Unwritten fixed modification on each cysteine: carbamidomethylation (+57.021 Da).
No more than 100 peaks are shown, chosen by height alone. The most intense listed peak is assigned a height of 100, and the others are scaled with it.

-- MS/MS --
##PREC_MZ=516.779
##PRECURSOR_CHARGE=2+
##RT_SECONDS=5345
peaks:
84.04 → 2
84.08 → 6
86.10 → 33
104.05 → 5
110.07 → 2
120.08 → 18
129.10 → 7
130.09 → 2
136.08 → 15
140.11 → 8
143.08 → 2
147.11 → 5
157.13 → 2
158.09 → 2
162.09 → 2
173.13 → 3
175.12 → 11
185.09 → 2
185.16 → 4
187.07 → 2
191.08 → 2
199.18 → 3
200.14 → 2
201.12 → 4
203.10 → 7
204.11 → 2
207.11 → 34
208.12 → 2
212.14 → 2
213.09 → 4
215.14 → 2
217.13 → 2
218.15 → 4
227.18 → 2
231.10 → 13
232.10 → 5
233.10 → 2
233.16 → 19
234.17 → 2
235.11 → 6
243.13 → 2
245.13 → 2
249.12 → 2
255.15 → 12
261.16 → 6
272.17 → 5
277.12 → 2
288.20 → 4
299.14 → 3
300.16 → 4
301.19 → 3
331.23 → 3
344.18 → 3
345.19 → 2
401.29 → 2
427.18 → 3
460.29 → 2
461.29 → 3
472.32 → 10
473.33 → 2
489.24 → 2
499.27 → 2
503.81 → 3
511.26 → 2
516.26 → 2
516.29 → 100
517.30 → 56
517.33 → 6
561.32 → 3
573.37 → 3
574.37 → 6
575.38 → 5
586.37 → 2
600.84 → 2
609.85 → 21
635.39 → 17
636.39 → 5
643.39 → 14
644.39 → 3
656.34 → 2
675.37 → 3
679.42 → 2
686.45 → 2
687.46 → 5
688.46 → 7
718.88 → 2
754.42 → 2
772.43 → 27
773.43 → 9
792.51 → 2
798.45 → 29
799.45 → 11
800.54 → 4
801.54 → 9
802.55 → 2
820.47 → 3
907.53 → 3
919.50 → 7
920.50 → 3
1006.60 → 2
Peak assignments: 175.12 y1+ +R | 288.20 y2+ +L | 472.32 y3+ +K(prop) | 635.39 y4+ +Y | 798.45 y5+ +Y | 235.11 b2+ +SF | 158.09 y1-NH3+ | 207.11 a2+ | 511.26 internal YYK(prop) | 86.10 imm(L/I) | 120.08 imm(F) | 136.08 imm(Y) | 208.12 a2+ iso1 | 473.33 y3+ iso1 | 636.39 y4+ iso1 | 799.45 y5+ iso1
Interpretation: SFYYK(prop)LR (confidence 90%)
Modified residues: propionylation on K5
Calculated mass: 1031.5440 Da
Share of listed intensity explained: 28%
Backbone bonds with an ion: 5 of 6
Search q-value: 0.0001
From protein: Fatty acid synthase (FASN, P49327)
Protein positions: 2422-2428
Precursor neutral mass: 1031.543 Da

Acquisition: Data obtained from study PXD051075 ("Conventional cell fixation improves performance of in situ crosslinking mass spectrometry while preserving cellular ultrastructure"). Organisms in this study: Escherichia coli and Homo sapiens. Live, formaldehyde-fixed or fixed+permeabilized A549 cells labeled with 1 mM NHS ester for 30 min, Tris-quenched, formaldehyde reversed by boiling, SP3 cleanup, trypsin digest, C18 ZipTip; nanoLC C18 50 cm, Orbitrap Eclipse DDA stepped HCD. Conditions of this sample: strain: A549; material: cells; treatment: 4% formaldehyde fixation; dose: 1 mM labeling reagent; time: 30 min labeling; medium: Ham's F-12K with 10% FBS. The digestion used trypsin. Mass spectrometer: Orbitrap Eclipse. Fragmentation method: HCD.